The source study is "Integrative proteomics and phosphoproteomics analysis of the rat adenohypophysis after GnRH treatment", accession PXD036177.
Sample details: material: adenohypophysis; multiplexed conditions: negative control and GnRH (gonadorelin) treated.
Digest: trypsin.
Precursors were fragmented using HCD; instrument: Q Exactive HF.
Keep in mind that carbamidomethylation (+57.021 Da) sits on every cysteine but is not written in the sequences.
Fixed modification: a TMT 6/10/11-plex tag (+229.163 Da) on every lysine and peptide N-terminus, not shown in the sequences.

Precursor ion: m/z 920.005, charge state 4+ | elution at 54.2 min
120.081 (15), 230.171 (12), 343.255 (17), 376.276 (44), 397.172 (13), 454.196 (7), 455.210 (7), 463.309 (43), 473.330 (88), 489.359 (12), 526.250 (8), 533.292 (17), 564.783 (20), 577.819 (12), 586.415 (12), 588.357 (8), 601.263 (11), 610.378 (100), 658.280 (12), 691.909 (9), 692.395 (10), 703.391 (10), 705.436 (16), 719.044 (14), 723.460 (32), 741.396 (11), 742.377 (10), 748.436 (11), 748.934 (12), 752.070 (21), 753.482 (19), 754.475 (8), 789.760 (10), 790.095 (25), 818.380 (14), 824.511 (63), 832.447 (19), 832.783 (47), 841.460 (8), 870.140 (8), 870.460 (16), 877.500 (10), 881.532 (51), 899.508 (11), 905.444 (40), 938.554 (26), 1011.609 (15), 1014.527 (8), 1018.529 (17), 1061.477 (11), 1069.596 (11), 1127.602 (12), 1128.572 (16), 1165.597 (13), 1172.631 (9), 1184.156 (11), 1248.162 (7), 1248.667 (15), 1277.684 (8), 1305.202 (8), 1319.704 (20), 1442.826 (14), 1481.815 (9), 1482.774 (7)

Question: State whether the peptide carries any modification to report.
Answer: Yes, list oxidation on M2.

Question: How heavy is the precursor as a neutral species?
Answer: In daltons, 3675.991, from (m/z − 1.00728) × 4.

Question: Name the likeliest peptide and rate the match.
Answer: LM[Oxidation]DHVGTEPSIKEDQVIQLMNTIFSK (99%)

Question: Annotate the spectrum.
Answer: {"y1 +K": 376.276, "y2 +S": 463.309, "y3 +F": 610.378, "y4 +I": 723.460, "y5 +T": 824.511, "y6 +N": 938.554, "y7 +M": 1069.596, "b1 +L": 343.255, "b4 +M[Oxidation]DH": 742.377, "b8++": 564.783, "b15+++": 719.044, "b16++ +V": 1127.602, "b16+++": 752.070, "b17+++ +I": 789.760, "b18++ +Q": 1248.162, "b18+++": 832.447, "b19+++ +L": 870.140, "internal-PSIKED": 899.508, "imm F": 120.081, "cleaved tag": 230.171, "b17+++ isotope": 790.095, "b18+++ isotope": 832.783, "b18++ isotope": 1248.667}
Further peaks fit a co-eluting peptide: IPEALAGPPSDFGLFLSDDDPK, charge 3, m/z 920.49; its peaks: y2 473.330, y3 588.357, b7 881.532, y6 905.444, y7 1018.529, y8 1165.597, y11 1482.774